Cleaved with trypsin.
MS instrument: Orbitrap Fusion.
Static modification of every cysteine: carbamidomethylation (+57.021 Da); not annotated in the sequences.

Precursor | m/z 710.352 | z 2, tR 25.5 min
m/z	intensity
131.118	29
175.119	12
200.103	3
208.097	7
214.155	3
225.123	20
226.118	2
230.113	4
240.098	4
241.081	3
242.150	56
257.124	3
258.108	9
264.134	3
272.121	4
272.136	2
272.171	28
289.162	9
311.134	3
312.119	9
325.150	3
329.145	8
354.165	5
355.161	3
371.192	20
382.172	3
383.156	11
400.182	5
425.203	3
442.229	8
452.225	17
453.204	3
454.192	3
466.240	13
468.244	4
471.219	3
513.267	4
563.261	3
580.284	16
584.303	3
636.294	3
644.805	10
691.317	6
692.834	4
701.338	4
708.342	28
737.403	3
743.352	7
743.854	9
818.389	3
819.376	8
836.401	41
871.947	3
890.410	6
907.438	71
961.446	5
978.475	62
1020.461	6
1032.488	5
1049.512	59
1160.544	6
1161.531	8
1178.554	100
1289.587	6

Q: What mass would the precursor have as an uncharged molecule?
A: The expression (m/z − 1.00728) × 2 evaluates to 1418.689 Da.

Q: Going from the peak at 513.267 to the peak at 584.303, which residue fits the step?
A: The spacing of 71.036 matches alanine (A), whose residue mass is 71.037.

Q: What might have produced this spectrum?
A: LQEAAAQQQYNR, probability 0.99

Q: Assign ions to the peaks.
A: y1 175.119 | int. AQ 200.103 | a2 214.155 | b2-17 225.123 | int. QE-28 230.113 | int. QE-18 240.098 | b2 242.150 | int. QQ 257.124 | int. QE 258.108 | y2-17 272.136 | y2 289.162 | int. QEA-18 311.134 | int. QEA 329.145 | b3-17 354.165 | b3 371.192 | int. QEAA 400.182 | b4-17 425.203 | b4 442.229 | y3 452.225 | b5 513.267 | y4-17 563.261 | y4 580.284 | b6 584.303 | y11-18^2 644.805 | y5-17 691.317 | y5 708.342 | y6-17 819.376 | y6 836.401 | y7-17 890.410 | y7 907.438 | y8-17 961.446 | y8 978.475 | y9-17 1032.488 | y9 1049.512 | y10-18 1160.544 | y10-17 1161.531 | y10 1178.554 | y11-17 1289.587

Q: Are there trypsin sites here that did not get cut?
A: None.

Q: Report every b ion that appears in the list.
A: b2, b3, b4, b5 and b6.

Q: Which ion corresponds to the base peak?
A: m/z 1178.554 is labelled y10, which refers to the last 10 residues (EAAAQQQYNR), charge 1+.